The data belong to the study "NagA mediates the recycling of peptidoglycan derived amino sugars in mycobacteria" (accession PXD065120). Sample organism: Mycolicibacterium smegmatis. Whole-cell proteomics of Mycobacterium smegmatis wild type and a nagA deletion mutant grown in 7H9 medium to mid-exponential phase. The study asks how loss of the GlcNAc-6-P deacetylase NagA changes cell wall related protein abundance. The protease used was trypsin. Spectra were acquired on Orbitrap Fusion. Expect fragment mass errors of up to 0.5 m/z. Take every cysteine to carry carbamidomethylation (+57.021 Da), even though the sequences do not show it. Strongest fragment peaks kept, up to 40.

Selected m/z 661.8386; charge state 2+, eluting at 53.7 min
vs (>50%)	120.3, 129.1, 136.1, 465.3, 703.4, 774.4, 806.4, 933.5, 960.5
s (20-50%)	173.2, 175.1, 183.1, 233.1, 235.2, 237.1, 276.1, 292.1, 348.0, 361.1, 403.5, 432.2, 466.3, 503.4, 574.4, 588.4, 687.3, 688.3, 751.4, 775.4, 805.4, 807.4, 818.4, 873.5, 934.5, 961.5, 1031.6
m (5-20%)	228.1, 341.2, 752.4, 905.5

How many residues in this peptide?
Peptide length = 14 residues.

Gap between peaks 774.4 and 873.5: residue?
It works out to 99.1, which fits valine (V) (residue mass 99.1).

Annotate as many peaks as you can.
y1 +R at 175.1, y5 at 503.4, y6 +A at 574.4, y7 +E at 703.4, y8 +A at 774.4, y9 +V at 873.5, y10 +S at 960.5, y11 +A at 1031.6, b2 +AG at 129.1, b3 +Y at 292.1, b5-H2O or y4 at 432.2, immonium Y at 136.1, y8 13C at 775.4, y10 13C at 961.5

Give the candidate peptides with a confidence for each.
AGYASVAEAASGLR
Confidence: 0.99